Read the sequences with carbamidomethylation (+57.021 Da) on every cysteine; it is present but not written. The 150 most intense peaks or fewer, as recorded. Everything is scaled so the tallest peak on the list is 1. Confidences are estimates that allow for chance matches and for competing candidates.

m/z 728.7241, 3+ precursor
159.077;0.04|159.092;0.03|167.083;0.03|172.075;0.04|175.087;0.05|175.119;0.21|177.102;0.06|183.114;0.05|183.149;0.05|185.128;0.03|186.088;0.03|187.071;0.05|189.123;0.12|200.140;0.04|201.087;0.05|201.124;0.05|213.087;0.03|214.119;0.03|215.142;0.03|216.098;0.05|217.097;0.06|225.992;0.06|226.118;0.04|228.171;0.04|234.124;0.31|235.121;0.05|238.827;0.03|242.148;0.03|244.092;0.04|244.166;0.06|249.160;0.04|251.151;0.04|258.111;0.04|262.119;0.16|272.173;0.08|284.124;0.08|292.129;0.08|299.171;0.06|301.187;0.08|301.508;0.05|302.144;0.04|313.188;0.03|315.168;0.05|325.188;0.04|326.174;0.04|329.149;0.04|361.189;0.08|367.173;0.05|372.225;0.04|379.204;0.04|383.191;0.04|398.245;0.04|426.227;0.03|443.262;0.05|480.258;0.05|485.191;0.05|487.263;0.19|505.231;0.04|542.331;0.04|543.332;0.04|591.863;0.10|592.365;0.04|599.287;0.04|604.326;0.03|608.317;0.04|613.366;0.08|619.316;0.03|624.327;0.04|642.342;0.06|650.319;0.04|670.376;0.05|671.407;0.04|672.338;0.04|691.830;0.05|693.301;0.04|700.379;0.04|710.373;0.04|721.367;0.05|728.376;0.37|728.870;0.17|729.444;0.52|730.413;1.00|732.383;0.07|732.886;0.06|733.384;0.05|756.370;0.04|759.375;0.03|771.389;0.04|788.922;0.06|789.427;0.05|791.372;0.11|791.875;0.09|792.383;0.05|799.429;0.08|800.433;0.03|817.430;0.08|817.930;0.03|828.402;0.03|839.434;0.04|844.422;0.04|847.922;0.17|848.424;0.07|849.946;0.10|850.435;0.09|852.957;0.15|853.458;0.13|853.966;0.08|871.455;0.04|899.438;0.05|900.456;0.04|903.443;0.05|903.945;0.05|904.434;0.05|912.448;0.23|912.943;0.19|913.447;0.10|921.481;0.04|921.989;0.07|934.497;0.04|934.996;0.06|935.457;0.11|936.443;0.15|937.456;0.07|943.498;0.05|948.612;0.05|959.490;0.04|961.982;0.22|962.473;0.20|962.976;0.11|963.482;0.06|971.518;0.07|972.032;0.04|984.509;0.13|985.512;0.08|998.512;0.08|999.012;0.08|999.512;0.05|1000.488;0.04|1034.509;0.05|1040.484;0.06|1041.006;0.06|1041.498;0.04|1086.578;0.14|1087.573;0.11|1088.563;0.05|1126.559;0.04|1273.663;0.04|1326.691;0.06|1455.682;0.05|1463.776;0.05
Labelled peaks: y2 +VA 189.123 | y18++ 871.455 | b4 443.262 | b5 +V 542.331 | b6 +A 613.366 | b7 +G 670.376 | b8 +E 799.429 | b11 +AGG 984.509 | b14 +ITQ 1326.691 | b15 +H 1463.776 | b15++ 732.383 | b16++ +I 788.922 | b17++ +G 817.430 | b18++ +A 852.957 | b19++ +Y 934.497 | b20++ +Q 998.512 | y3-H2O 299.171 | b4-NH3 426.227 | b15++ M+1 732.886 | b15++ M+2 733.384 | b16++ M+1 789.427 | b8 M+1 800.433 | b17++ M+1 817.930 | b18++ M+1 853.458 | b18++ M+2 853.966 | b19++ M+1 934.996 | b11 M+1 985.512 | b20++ M+1 999.012 | b20++ M+2 999.512
Best match: KTNVVAGEAGGITQHIGAYQVA
How sure: fairly confident, 90%
Also possible: none close
Modifications: none; Chemical formula: C95H154N28O31; Theoretical neutral mass: 2183.1335 Da; Cleavages seen: 13 of 21; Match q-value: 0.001; Protein: Translation initiation factor IF-2 (infB, A0ABY6IDD9); Position in protein: 542-563; Species: Streptomyces peucetius; Neutral mass: 2183.150 Da; Order not shown by the fragments: K1-V4, A9-G11, I12-Q14, V21-A22

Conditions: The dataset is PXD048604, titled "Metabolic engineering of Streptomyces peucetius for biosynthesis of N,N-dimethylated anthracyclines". Organism of origin: Streptomyces peucetius subsp. caesius. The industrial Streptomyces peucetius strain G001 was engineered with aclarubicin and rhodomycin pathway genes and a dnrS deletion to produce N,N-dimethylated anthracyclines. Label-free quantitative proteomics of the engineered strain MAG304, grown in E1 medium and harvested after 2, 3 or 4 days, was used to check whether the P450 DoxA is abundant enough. Digested with trypsin. Fragmentation by HCD; spectra measured on Q Exactive HF.